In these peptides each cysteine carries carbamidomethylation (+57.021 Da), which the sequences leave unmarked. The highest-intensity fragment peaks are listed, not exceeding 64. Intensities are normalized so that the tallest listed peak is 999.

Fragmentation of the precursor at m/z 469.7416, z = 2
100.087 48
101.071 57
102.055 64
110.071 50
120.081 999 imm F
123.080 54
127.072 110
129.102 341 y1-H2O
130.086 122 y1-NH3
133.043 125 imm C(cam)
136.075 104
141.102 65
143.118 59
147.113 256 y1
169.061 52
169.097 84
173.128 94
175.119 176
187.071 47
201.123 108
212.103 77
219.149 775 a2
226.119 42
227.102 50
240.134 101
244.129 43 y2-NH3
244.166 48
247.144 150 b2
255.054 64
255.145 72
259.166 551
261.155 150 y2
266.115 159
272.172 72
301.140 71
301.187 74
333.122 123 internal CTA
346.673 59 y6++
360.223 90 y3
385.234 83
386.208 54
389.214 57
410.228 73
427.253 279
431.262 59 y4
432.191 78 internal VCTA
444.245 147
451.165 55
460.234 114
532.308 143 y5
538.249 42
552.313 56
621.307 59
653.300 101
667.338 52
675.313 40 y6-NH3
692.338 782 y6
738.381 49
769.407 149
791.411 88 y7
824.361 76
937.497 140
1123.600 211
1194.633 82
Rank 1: FVCTAVNK
How sure: 99%
Precursor error: -0.5 ppm; Cleavages seen: 7 of 7; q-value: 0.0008; Observed mass: 937.469 Da; Residues whose order the peaks leave open: none

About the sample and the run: Organism: Nicotiana benthamiana. Recorded for this sample: material: leaf nuclear fractions and isolated Cajal bodies; extract: fluorescence-activated sorted nuclei and particles, crosslink reversed; method: label-free, Orbitrap Exploris 480, top20 HCD; pooled peak list. Protein digestion was performed with trypsin. Fragment peaks have been charge-reduced to 1+ wherever their charge could be determined.